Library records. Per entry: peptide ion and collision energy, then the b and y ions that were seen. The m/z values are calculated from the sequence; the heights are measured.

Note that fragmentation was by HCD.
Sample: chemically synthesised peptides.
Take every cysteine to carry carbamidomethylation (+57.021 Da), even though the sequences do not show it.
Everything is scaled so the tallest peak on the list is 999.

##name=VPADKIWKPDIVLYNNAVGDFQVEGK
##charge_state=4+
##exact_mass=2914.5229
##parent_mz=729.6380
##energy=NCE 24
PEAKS
204.134 50 <y_2>; 333.177 50 <y_3>; 354.190 20 <y_6²⁺>; 432.245 40 <y_4>; 440.214 10 <y_8²⁺>;
489.748 100 <y_9²⁺>; 511.287 10 <b_5>; 546.980 10 <b_14³⁺>; 560.304 30 <y_5>; 584.994 80 <b_15³⁺>;
623.009 380 <b_16³⁺>; 624.372 30 <b_6>; 632.358 40 <b_11²⁺>; 646.688 300 <b_17³⁺>; 681.893 40 <b_12²⁺>;
707.372 80 <y_6>; 738.435 130 <b_13²⁺>; 819.966 120 <b_14²⁺>; 822.399 80 <y_7>; 876.988 310 <b_15²⁺>;
879.421 999 <y_8>; 934.009 310 <b_16²⁺>; 938.546 20 <b_8>; 969.528 400 <b_17²⁺>; 978.489 460 <y_9>;
1019.062 30 <b_18²⁺>; 1049.526 40 <y_10>; 1105.086 20 <b_20²⁺>
END

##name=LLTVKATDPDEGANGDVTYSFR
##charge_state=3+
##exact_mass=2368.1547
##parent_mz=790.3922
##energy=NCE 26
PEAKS
175.119 138 <y_1>; 227.175 448 <b_2>; 322.187 103 <y_2>; 328.223 172 <b_3>; 409.219 310 <y_3>;
427.292 69 <b_4>; 527.793 69 <b_10²⁺>; 529.749 69 <y_9²⁺>; 555.386 69 <b_5>; 572.283 517 <y_4>;
592.314 103 <b_11²⁺>; 620.825 310 <b_12²⁺>; 626.424 138 <b_6>; 656.343 103 <b_13²⁺>; 673.330 999 <y_5>;
713.365 69 <b_14²⁺>; 727.471 138 <b_7>; 741.875 103 <b_15²⁺>; 764.339 138 <y_14²⁺>; 772.399 586 <y_6>;
842.498 620 <b_8>; 887.426 379 <y_7>; 944.447 999 <y_8>; 971.943 69 <y_18²⁺>; 1054.578 241 <b_10>;
1058.490 896 <y_9>; 1072.000 241 <y_20²⁺>; 1128.543 34 <y_21²⁺>; 1129.527 207 <y_10>; 1183.620 172 <b_11>;
1186.549 276 <y_11>; 1240.642 138 <b_12>; 1311.679 172 <b_13>; 1315.591 34 <y_12>; 1527.671 69 <y_14>
END

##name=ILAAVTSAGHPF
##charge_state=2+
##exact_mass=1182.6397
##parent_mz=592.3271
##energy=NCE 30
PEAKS
166.086 110 <y_1>; 227.175 949 <b_2>; 263.139 190 <y_2>; 298.213 539 <b_3>; 369.250 240 <b_4>;
400.198 50 <y_3>; 457.219 100 <y_4>; 468.318 70 <b_5>; 528.257 130 <y_5>; 615.289 240 <y_6>;
716.336 789 <y_7>; 815.405 350 <y_8>; 886.442 380 <y_9>; 957.479 999 <y_10>; 1070.563 110 <y_11>
END

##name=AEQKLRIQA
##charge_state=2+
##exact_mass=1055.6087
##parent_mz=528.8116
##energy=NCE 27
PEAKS
201.087 849 <b_2>; 218.114 260 <y_2>; 329.146 320 <b_3>; 331.198 140 <y_3>; 420.259 899 <b_7²⁺>;
428.772 879 <y_7²⁺>; 457.241 150 <b_4>; 484.288 969 <b_8²⁺>; 487.299 529 <y_4>; 493.293 719 <y_8²⁺>;
600.383 999 <y_5>; 728.478 809 <y_6>; 839.510 330 <b_7>; 856.536 529 <y_7>
END

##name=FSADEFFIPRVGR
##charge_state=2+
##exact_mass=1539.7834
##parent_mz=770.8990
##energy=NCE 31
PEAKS
175.119 200 <y_1>; 232.140 60 <y_2>; 235.108 120 <b_2>; 331.209 60 <y_3>; 349.227 20 <y_6²⁺>;
421.172 100 <b_4>; 422.761 30 <y_7²⁺>; 496.295 280 <y_8²⁺>; 550.214 70 <b_5>; 560.817 999 <y_9²⁺>;
584.363 290 <y_5>; 618.330 80 <y_10²⁺>; 653.849 100 <y_11²⁺>; 697.365 30 <y_12²⁺>; 844.351 50 <b_7>;
844.515 100 <y_7>; 957.435 30 <b_8>; 991.584 30 <y_8>; 1120.626 30 <y_9>; 1366.679 60 <b_12>
END

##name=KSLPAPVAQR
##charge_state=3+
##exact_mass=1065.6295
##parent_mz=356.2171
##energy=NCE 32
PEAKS
175.119 689 <y_1>; 216.134 30 <b_2>; 285.672 140 <y_5²⁺>; 303.178 110 <y_2>; 329.218 380 <b_3>;
374.215 999 <y_3>; 426.271 120 <b_4>; 473.283 739 <y_4>; 497.308 460 <b_5>; 570.336 569 <y_5>;
641.373 20 <y_6>
END

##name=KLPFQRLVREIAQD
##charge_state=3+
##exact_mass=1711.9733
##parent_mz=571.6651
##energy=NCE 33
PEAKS
134.045 10 <y_1>; 242.186 40 <b_2>; 687.878 20 <y_11²⁺>; 726.446 20 <b_12²⁺>; 736.404 999 <y_12²⁺>;
792.946 140 <y_13²⁺>
END

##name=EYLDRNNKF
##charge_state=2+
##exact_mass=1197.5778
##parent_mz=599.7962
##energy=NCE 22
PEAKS
166.086 120 <y_1>; 293.113 360 <b_2>; 294.181 160 <y_2>; 406.197 80 <b_3>; 453.743 200 <y_7²⁺>;
517.257 999 <b_8²⁺>; 521.224 120 <b_4>; 535.275 360 <y_8²⁺>; 678.368 320 <y_5>; 791.368 80 <b_6>;
793.395 240 <y_6>; 905.411 240 <b_7>; 906.479 360 <y_7>; 1033.506 80 <b_8>
END

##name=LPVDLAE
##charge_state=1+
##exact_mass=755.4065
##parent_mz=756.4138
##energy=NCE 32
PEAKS
148.060 10 <y_1>; 211.144 330 <b_2>; 219.098 80 <y_2>; 310.213 100 <b_3>; 332.182 10 <y_3>;
425.239 999 <b_4>; 447.209 20 <y_4>; 538.324 200 <b_5>; 609.361 110 <b_6>; 643.330 140 <y_6>
END

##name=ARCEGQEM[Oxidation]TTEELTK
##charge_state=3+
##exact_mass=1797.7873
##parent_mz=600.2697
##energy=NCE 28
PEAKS
147.113 180 <y_1>; 228.146 100 <b_2>; 248.160 250 <y_2>; 287.624 100 <b_5²⁺>; 351.653 200 <b_6²⁺>;
360.692 60 <y_6²⁺>; 361.245 150 <y_3>; 388.176 60 <b_3>; 411.216 40 <y_7²⁺>; 416.174 360 <b_7²⁺>;
484.734 110 <y_8²⁺>; 489.692 240 <b_8²⁺>; 490.287 190 <y_4>; 517.219 410 <b_4>; 549.255 60 <y_9²⁺>;
574.240 400 <b_5>; 590.740 30 <b_10²⁺>; 613.284 20 <y_10²⁺>; 619.330 400 <y_5>; 641.795 20 <y_11²⁺>;
655.261 20 <b_11²⁺>; 702.299 959 <b_6>; 719.782 40 <b_12²⁺>; 720.377 729 <y_6>; 821.425 999 <y_7>;
826.848 20 <b_14²⁺>; 831.341 539 <b_7>; 968.461 340 <y_8>; 978.377 100 <b_8>; 1097.503 150 <y_9>;
1180.472 10 <b_10>
END

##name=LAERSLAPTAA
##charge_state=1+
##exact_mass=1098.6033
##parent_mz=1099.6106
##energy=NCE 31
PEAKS
314.171 110 <b_3>; 359.193 669 <y_4>; 430.230 410 <y_5>; 470.272 559 <b_4>; 557.304 270 <b_5>;
670.388 300 <b_6>; 741.425 569 <b_7>; 786.447 999 <y_8>; 1010.563 430 <b_10>
END

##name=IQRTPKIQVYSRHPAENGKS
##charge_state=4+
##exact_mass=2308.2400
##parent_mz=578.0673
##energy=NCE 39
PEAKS
106.050 300 <y_1>; 234.145 160 <y_2>; 242.150 320 <b_2>; 250.153 80 <b_4²⁺>; 291.166 60 <y_3>;
298.679 30 <b_5²⁺>; 351.674 70 <y_7²⁺>; 362.727 310 <b_6²⁺>; 398.251 300 <b_3>; 405.209 90 <y_4>;
419.269 490 <b_7²⁺>; 420.204 30 <y_8²⁺>; 483.298 360 <b_8²⁺>; 490.956 120 <b_12³⁺>; 498.254 30 <y_9²⁺>;
499.299 340 <b_4>; 532.832 90 <b_9²⁺>; 534.252 80 <y_5>; 536.642 220 <b_13³⁺>; 568.993 130 <b_14³⁺>;
592.672 290 <b_15³⁺>; 605.289 40 <y_6>; 623.302 150 <y_11²⁺>; 635.687 230 <b_16³⁺>; 672.836 90 <y_12²⁺>;
673.701 130 <b_17³⁺>; 692.708 150 <b_18³⁺>; 702.342 130 <y_7>; 724.446 999 <b_6>; 735.931 380 <b_12²⁺>;
793.408 60 <y_14²⁺>; 804.460 370 <b_13²⁺>; 837.531 140 <b_7>; 888.505 50 <b_15²⁺>; 953.026 60 <b_16²⁺>;
1245.597 50 <y_11>
END